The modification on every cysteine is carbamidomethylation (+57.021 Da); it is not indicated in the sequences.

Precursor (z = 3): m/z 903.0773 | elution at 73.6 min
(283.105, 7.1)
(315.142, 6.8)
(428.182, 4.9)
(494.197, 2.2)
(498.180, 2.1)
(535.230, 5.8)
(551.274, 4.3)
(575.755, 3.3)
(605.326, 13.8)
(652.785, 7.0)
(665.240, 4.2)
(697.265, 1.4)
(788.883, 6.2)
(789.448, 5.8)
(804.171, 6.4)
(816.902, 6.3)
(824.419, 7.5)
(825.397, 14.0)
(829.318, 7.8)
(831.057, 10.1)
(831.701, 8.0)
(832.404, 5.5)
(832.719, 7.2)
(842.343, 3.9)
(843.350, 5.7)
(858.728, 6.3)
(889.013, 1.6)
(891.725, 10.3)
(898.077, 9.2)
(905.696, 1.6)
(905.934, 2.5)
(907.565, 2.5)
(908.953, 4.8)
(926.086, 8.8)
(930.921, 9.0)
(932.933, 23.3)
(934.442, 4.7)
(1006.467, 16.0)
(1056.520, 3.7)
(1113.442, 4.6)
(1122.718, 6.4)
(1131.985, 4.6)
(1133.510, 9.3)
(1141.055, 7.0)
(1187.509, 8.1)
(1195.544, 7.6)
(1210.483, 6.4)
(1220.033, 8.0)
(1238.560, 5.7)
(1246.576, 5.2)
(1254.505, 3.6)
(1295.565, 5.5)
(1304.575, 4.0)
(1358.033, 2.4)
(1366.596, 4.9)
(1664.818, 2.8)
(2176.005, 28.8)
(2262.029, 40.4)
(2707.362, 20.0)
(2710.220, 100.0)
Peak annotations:
y19: 2262.029
y16^2: 932.933
y17^2: 1006.467
y9^2: 605.326
y20^2: 1195.544
y12^2: 788.883
y6: 789.448
b7: 843.350
y13^2: 832.404
b4-18: 428.182
b11-18: 1113.442
Best match: TDTQSYFGSGSDHDEKYWMALLR
ID confidence: 90%
Modifications: none; Elemental formula: C119H171N31O40S; Calculated monoisotopic mass: 2706.2020 Da; Cleavages seen: 8 of 22; Protein match: DNA helicase RecQ (SAMN05444388_103268, A0A1M5KZ55); Taxon: Flavobacterium johnsoniae; Precursor neutral mass: 2706.210 Da; Order not fixed by the main ion series: T1-T3, S5-Y6, G8-G10, D12-D14, E15-Y17, W18-R23

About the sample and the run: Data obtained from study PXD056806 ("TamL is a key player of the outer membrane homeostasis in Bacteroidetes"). Species of origin: Flavobacterium johnsoniae. Experimental condition: medium: CYE medium. Protease for the digest: trypsin. Spectra were acquired on timsTOF Pro.